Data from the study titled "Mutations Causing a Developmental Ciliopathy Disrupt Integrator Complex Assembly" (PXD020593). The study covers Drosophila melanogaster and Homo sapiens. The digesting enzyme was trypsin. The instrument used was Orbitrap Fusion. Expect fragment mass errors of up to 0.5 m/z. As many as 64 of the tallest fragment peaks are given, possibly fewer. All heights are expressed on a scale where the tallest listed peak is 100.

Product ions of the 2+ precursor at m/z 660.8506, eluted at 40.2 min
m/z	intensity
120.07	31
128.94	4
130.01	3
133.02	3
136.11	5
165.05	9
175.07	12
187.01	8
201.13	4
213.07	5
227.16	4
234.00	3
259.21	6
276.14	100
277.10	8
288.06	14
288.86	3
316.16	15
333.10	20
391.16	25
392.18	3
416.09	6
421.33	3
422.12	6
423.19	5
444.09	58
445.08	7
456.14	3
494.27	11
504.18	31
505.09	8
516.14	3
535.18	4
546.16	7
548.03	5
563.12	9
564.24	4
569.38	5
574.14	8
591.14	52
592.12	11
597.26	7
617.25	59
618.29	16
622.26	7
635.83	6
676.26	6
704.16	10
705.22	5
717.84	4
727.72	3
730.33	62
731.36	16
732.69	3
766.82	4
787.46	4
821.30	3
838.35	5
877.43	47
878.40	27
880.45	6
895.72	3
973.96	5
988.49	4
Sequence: (pyro)-QGFQFLLLDTR
Reliability: 0.99
Modified residues: cyclisation to pyroglutamate on the N-terminus
Calculated mass: 1319.6874 Da
Error: -0.6 ppm
Share of listed intensity explained: 76%
Measured neutral mass: 1319.687 Da
What each peak is:
- 120.07: Imm-F
- 175.07: y1
- 276.14: y2
- 288.06: a3
- 316.16: b3
- 391.16: y3
- 392.18: y3 13C
- 416.09: a4
- 444.09: b4
- 445.08: b4 13C
- 494.27: y8-18^2
- 504.18: y4
- 505.09: y4 13C
- 574.14: b5-17
- 591.14: b5
- 592.12: b5 13C
- 617.25: y5
- 618.29: y5 13C
- 676.26: a6
- 704.16: b6
- 705.22: b6 13C
- 730.33: y6
- 731.36: y6 13C
- 877.43: y7
- 878.40: y7 13C
- 988.49: y8-17